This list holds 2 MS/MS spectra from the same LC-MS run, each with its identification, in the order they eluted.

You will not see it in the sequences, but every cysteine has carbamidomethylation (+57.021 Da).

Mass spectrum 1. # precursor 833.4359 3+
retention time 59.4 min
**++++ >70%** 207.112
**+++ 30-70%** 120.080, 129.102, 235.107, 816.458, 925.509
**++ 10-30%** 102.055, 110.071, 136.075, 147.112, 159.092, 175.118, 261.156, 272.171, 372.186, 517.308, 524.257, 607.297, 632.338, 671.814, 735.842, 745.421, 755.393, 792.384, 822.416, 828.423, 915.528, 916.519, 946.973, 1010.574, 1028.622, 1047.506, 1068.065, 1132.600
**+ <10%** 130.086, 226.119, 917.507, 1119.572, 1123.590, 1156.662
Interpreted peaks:
* 102.055 = imm. E
* 110.071 = imm. H
* 120.080 = imm. F
* 129.102 = y1-H2O
* 130.086 = y1-NH3
* 147.112 = y1
* 207.112 = a2
* 235.107 = b2
* 261.156 = y2
* 372.186 = y3-NH3
* 517.308 = y4
* 607.297 = b11²⁺
* 632.338 = y5
* 671.814 = b12²⁺
* 735.842 = b13²⁺
* 745.421 = y6
* 792.384 = b14²⁺
* 816.458 = y7
* 915.528 = y8
* 916.519 = y16-H2O²⁺
* 925.509 = y16²⁺
* 1010.574 = y18²⁺
* 1028.622 = y9
* 1068.065 = y19²⁺
* 1119.572 = b20²⁺
* 1123.590 = y20-H2O²⁺
* 1132.600 = y20²⁺
* 1156.662 = y10
Proposed peptide: SFEN(deam)GIGKELHEQLVALDKQNK - secure

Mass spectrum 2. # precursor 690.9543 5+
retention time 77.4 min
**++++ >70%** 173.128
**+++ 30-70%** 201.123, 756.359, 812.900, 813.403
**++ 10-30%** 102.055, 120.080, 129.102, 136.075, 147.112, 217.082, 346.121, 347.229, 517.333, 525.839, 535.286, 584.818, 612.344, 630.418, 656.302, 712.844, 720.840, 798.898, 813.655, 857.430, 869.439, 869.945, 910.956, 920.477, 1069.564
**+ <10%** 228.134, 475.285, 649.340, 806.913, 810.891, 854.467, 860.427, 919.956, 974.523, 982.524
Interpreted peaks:
* 102.055 = imm. E
* 120.080 = imm. F
* 129.102 = y1-H2O
* 147.112 = y1
* 173.128 = a2
* 201.123 = b2
* 217.082 = int SE
* 346.121 = int SEQ(deam)
* 347.229 = y3
* 475.285 = y4
* 535.286 = y9²⁺
* 584.818 = y10²⁺
* 612.344 = y5
* 649.340 = y11²⁺
* 720.840 = b12²⁺
* 756.359 = b13²⁺
* 806.913 = y14²⁺
* 812.900 = b14²⁺
* 813.403 = b14²⁺ iso1
* 854.467 = y7
* 857.430 = y15²⁺
* 860.427 = b15-H2O²⁺
* 869.439 = b15²⁺
* 869.945 = b15²⁺ iso1
* 910.956 = b16-H2O²⁺
* 919.956 = b16²⁺
* 982.524 = y8
* 1069.564 = y9
Proposed peptide: SLLEDFHSRPEEAILTVSEQ(deam)VSQEIHQSLK - secure

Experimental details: Organism(s): Homo sapiens. The sample: material: ejaculated spermatozoa. Digestion was done with trypsin. Precursor fragmentation: HCD.